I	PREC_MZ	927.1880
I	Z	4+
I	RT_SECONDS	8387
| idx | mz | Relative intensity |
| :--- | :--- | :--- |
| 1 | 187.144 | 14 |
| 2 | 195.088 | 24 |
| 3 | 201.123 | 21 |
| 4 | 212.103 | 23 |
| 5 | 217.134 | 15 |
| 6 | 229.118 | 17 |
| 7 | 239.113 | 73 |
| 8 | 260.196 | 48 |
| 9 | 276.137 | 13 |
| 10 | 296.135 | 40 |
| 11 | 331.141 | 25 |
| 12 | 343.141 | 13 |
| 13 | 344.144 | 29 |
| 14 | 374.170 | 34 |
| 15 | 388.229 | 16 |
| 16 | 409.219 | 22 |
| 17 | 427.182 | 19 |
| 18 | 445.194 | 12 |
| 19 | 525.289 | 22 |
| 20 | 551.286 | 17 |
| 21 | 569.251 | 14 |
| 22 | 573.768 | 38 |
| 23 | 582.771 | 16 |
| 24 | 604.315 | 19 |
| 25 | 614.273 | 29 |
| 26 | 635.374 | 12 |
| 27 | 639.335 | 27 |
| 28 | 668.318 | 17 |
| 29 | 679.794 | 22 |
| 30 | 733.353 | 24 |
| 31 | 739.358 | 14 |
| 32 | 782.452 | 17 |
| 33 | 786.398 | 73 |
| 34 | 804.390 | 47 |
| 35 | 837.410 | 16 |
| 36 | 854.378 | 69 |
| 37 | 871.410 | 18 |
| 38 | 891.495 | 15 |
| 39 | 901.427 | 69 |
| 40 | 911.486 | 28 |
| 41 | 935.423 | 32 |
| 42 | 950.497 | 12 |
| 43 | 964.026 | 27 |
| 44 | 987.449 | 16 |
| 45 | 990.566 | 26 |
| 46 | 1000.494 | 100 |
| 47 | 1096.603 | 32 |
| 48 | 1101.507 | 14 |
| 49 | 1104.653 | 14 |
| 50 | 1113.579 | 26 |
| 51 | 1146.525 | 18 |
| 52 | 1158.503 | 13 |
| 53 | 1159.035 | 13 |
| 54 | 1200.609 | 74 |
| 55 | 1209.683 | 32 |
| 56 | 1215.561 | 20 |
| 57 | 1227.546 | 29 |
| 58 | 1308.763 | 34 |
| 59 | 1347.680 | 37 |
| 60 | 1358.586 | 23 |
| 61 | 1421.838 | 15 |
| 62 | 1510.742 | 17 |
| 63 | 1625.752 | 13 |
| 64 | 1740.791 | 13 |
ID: M(+15.99)KQTVEAMQTILDDLTMDDYFSIVDFNHNVR - 99%
Formula: C160H249N41O54S3 | Calculated mass: 3704.7161 Da | Error: +1.8 ppm | Share of listed intensity explained: 48% | Cleavages seen: 20 of 30 | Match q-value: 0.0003 | Residues whose order the peaks leave open: M1-K2, T4-V5, Q9-T10, D13-M17, N29-R31
Labelled peaks:
1000.494 y8
1200.609 y10
786.398 y6
901.427 y7
804.390 b7
573.768 b10-H2O^2
1347.680 y11
935.423 b8
344.144 int. LDD
639.335 y5
1113.579 y9
331.141 int. AMQ
733.353 b6
525.289 y4
201.123 int. TV
604.315 b5
1146.525 b10-H2O
1510.742 y12
229.118 int. VE
582.771 b10^2
388.229 y3
1101.507 y28^3
276.137 b2
1625.752 y13
1158.503 y19^2
1740.791 y14
445.194 int. DDLT

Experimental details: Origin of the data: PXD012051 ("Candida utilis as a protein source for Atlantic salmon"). This sample is of Salmo salar origin. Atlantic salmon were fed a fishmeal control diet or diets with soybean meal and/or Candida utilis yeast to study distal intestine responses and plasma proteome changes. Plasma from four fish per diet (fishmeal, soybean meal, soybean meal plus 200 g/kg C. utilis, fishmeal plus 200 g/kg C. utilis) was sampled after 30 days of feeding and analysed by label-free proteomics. Digested with trypsin. Mass spectrometer: Q Exactive.